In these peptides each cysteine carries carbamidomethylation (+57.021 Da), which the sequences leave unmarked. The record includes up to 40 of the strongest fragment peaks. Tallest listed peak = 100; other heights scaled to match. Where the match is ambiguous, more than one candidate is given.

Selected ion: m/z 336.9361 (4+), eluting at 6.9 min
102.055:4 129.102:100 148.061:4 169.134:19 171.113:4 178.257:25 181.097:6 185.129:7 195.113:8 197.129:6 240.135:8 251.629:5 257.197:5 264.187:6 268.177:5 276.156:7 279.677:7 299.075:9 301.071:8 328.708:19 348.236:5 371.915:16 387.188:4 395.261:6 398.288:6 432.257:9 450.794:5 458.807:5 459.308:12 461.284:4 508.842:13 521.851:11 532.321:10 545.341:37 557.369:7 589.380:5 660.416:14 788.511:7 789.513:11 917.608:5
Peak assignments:
y1 +E: 148.061
y2 +K: 276.156
y4 2+ +PE: 251.629
y3-H2O: 387.188
b2-NH3: 268.177
imm(E): 102.055
Call: KRKNSTQPEKE
How sure: 90%
Alternatives: none
PTMs: none
Elemental formula: C55H97N19O20
Mass error: -0.3 ppm
Intensity explained: 7%
Backbone bonds with an ion: 3 of 10
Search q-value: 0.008
Protein match: E3 ubiquitin-protein ligase RBBP6 (RBBP6, Q7Z6E9)
Organism: Homo sapiens
Precursor neutral mass: 1343.715 Da
Order not fixed by the main ion series: K1-Q7, P8-E9

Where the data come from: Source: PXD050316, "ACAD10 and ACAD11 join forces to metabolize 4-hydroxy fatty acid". The sample was taken from Homo sapiens. Recorded for this sample: material: cell lysate affinity pull-down; extract: anti-HA pull-down. The proteins had been digested by Glu-C. Fragmentation was carried out by HCD, with Orbitrap Fusion Lumos as the instrument.